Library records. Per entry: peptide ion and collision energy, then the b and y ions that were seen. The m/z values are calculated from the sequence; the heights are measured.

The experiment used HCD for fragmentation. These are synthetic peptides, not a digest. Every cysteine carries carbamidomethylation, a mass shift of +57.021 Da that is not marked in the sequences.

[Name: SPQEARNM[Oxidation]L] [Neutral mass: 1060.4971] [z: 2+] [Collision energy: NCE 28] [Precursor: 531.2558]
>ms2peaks
132.102   1 [y1+],
185.092   23 [b2+],
279.137   3 [y2+],
313.151   6 [b3+],
392.191   3 [b7++],
393.180   4 [y3+],
439.213   11 [y7++],
442.193   12 [b4+],
465.709   21 [b8++],
487.740   100 [y8++],
513.230   4 [b5+],
549.281   11 [y4+],
620.318   36 [y5+],
669.331   5 [b6+],
749.361   54 [y6+],
783.374   5 [b7+],
877.420   52 [y7+],
930.410   2 [b8+],
974.472   2 [y8+]
$$$$

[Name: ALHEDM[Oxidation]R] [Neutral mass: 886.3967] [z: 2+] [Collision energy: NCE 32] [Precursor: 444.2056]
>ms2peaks
175.119   36 [y1+],
322.154   25 [y2+],
322.187   8 [b3+],
352.145   100 [y5++],
408.687   9 [y6++],
566.224   27 [y4+],
703.283   13 [y5+]
$$$$

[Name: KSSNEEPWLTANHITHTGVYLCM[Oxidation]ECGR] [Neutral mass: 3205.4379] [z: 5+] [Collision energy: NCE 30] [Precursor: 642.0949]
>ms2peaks
175.119   22 [y1+],
232.140   25 [y2+],
392.171   83 [y3+],
414.643   17 [y6++],
471.186   5 [y7++],
479.717   7 [b8++],
521.214   100 [y4+],
546.252   41 [b5+],
668.249   72 [y5+],
668.657   42 [b18+++],
675.294   65 [b6+],
701.680   62 [b19+++],
712.652   6 [y18+++],
750.347   14 [y19+++],
756.034   48 [b20+++],
772.347   14 [b7+],
804.394   6 [b14++],
812.373   6 [y20+++],
828.280   37 [y6+],
923.448   8 [b16++],
941.364   8 [y7+],
958.427   34 [b8+],
1052.016   19 [b19++],
1133.548   8 [b20++]
$$$$

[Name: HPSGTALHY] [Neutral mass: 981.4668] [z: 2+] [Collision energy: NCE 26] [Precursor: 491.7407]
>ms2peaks
182.081   100 [y1+],
235.119   58 [b2+],
319.140   39 [y2+],
401.204   65 [b8++],
423.211   87 [y8++],
661.330   14 [y6+],
664.341   80 [b7+],
748.362   43 [y7+],
801.400   49 [b8+],
845.415   79 [y8+]
$$$$

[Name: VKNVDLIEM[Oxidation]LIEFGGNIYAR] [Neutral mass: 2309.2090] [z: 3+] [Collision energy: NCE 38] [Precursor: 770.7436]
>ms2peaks
175.119   37 [y1+],
228.171   9 [b2+],
246.156   12 [y2+],
342.214   14 [b3+],
409.219   25 [y3+],
441.282   9 [b4+],
456.263   4 [b8++],
522.303   13 [y4+],
529.781   9 [b9++],
556.309   13 [b5+],
636.346   11 [y5+],
669.393   22 [b6+],
693.368   26 [y6+],
750.389   91 [y7+],
782.477   17 [b7+],
897.458   77 [y8+],
911.520   19 [b8+],
1026.500   100 [y9+],
1058.555   18 [b9+],
1139.584   22 [y10+],
1171.639   12 [b10+],
1252.668   3 [y11+]
$$$$

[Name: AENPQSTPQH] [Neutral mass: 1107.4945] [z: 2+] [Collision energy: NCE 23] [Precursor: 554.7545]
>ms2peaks
201.087   20 [b2+],
315.130   56 [b3+],
381.188   30 [y3+],
397.693   50 [y7++],
454.715   86 [y8++],
569.268   22 [y5+],
627.273   15 [b6+],
728.321   17 [b7+],
794.379   100 [y7+],
908.422   14 [y8+]
$$$$

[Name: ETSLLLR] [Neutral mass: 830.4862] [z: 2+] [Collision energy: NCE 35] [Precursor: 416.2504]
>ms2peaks
175.119   45 [y1+],
231.098   3 [b2+],
257.689   1 [y4++],
288.203   52 [y2+],
318.130   1 [b3+],
401.287   100 [y3+],
514.371   33 [y4+],
601.403   72 [y5+],
702.451   9 [y6+]
$$$$

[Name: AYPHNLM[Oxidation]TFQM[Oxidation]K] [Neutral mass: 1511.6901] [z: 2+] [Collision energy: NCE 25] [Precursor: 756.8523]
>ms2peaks
147.113   4 [y1+],
294.148   5 [y2+],
469.219   4 [b4+],
569.275   16 [y4+],
583.262   2 [b5+],
591.276   5 [y9++],
639.802   100 [y10++],
670.323   2 [y5+],
696.346   1 [b6+],
721.334   4 [y11++],
817.358   2 [y6+],
843.382   1 [b7+],
930.442   2 [y7+],
1044.485   7 [y8+],
1181.544   2 [y9+],
1278.597   5 [y10+]
$$$$

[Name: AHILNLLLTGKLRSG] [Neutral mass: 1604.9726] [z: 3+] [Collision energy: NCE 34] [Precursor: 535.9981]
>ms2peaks
209.103   78 [b2+],
280.679   2 [y5++],
309.190   8 [y6++],
319.172   6 [y3+],
322.187   25 [b3+],
331.703   4 [b6++],
359.714   23 [y7++],
388.245   4 [b7++],
416.256   12 [y8++],
432.257   18 [y4+],
435.271   5 [b4+],
472.798   5 [y9++],
529.340   4 [y10++],
549.314   32 [b5+],
560.352   10 [y5+],
586.362   10 [y11++],
617.373   56 [y6+],
642.904   23 [y12++],
662.398   70 [b6+],
699.446   27 [y13++],
718.421   100 [y7+],
775.482   22 [b7+],
831.505   69 [y8+],
888.567   3 [b8+],
944.589   15 [y9+],
1057.673   5 [y10+],
1171.716   5 [y11+]
$$$$

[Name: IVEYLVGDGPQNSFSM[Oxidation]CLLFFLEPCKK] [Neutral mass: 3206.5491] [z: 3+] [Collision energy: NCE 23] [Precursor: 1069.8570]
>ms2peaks
147.113   1 [y1+],
213.160   23 [b2+],
275.208   1 [y2+],
342.202   27 [b3+],
435.238   1 [y3+],
461.247   2 [y7++],
505.266   48 [b4+],
532.291   21 [y4+],
534.781   5 [y8++],
591.323   4 [y9++],
618.350   46 [b5+],
647.865   1 [y10++],
661.334   9 [y5+],
717.418   31 [b6+],
727.880   2 [y11++],
774.418   10 [y6+],
774.440   10 [b7+],
801.398   1 [y12++],
844.914   3 [y13++],
889.467   8 [b8+],
918.448   2 [y14++],
921.486   9 [y7+],
946.488   4 [b9+],
961.964   3 [y15++],
1018.986   4 [y16++],
1068.555   6 [y8+],
1083.015   1 [y17++],
1131.541   18 [y18++],
1160.052   41 [y19++],
1181.639   2 [y9+],
1217.566   19 [y20++],
1246.076   100 [y21++],
1285.642   1 [b12+],
1295.611   51 [y22++],
1352.153   16 [y23++],
1433.684   7 [y24++],
1454.753   1 [y11+],
1498.206   8 [y25++],
1688.821   1 [y13+]
$$$$

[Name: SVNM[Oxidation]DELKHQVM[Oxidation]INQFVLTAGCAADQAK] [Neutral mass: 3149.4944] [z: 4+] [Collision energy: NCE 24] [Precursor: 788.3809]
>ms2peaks
147.113   14 [y1+],
187.108   6 [b2+],
218.150   7 [y2+],
382.174   7 [y7++],
410.685   5 [y8++],
446.203   8 [y9++],
461.235   12 [y4+],
496.727   8 [y10++],
532.273   16 [y5+],
553.269   7 [y11++],
600.619   32 [b15+++],
603.310   18 [y6+],
649.314   5 [b11++],
649.641   26 [b16+++],
682.664   14 [b17+++],
740.030   10 [y20+++],
754.042   14 [b19+++],
763.340   21 [y7+],
779.374   18 [b13++],
782.728   25 [y21+++],
796.728   5 [b21+++],
820.362   100 [y8+],
836.395   10 [b14++],
891.399   32 [y9+],
900.424   55 [b15++],
973.959   72 [b16++],
992.447   41 [y10+],
1023.493   95 [b17++],
1080.035   23 [b18++],
1105.531   27 [y11+],
1109.541   5 [y20++]
$$$$

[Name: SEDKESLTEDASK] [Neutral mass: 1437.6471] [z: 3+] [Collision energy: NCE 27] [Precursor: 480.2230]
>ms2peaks
147.113   7 [y1+],
210.608   1 [y4++],
217.082   32 [b2+],
234.145   12 [y2+],
275.129   1 [y5++],
295.127   1 [b5++],
305.182   18 [y3+],
325.653   22 [y6++],
332.109   4 [b3+],
338.643   6 [b6++],
382.195   4 [y7++],
395.185   3 [b7++],
420.209   36 [y4+],
445.709   7 [b8++],
460.204   8 [b4+],
510.230   1 [b9++],
549.251   54 [y5+],
554.280   8 [y10++],
567.743   1 [b10++],
589.246   7 [b5+],
611.794   61 [y11++],
646.778   1 [b12++],
650.299   100 [y6+],
676.278   43 [b6+],
763.383   6 [y7+],
789.362   16 [b7+],
850.415   8 [y8+],
890.410   2 [b8+],
979.458   7 [y9+],
1134.480   1 [b10+]
$$$$